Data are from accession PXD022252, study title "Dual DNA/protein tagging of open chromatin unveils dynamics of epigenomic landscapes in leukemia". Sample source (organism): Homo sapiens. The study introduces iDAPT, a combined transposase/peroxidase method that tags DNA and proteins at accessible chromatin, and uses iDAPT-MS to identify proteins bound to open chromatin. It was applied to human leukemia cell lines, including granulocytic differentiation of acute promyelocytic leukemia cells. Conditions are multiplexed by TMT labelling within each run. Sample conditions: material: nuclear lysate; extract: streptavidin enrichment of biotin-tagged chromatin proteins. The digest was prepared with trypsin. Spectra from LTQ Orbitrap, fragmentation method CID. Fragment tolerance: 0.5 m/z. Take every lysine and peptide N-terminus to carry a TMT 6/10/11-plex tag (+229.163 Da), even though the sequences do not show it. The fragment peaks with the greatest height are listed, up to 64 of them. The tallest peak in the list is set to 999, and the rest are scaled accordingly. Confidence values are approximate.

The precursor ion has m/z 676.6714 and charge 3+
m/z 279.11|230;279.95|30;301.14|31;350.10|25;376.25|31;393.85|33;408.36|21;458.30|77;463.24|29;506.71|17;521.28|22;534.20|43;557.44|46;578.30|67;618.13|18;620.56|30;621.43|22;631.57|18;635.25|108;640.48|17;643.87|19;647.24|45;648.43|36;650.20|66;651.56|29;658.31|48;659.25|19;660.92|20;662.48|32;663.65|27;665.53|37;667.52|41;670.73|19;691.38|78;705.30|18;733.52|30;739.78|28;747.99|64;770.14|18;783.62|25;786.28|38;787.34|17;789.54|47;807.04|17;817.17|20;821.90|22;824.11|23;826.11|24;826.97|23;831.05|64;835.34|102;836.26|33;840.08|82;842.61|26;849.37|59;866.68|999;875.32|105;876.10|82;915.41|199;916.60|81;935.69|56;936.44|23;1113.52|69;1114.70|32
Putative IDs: {"APPYQEPPWGGPATAPY": 0.90}
PTMs: only the fixed ones
Monoisotopic mass: 2026.9992 Da
Mass error: -3.3 ppm
Bonds covered: 4 of 16
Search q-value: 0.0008
Organism: Homo sapiens
Observed mass: 2026.992 Da
Specificity: one end was not made by the enzyme
Order not shown by the fragments: P2-E6, P7-T14, P16-Y17
Annotated peaks: y2 279.11; y3 350.10; y11 1113.52; b1 301.14; b6 915.41; b14 2+ 840.08; b15 2+ 875.32; b15-H2O 2+ 866.68; b6 isotope 916.60; y11 isotope 1114.70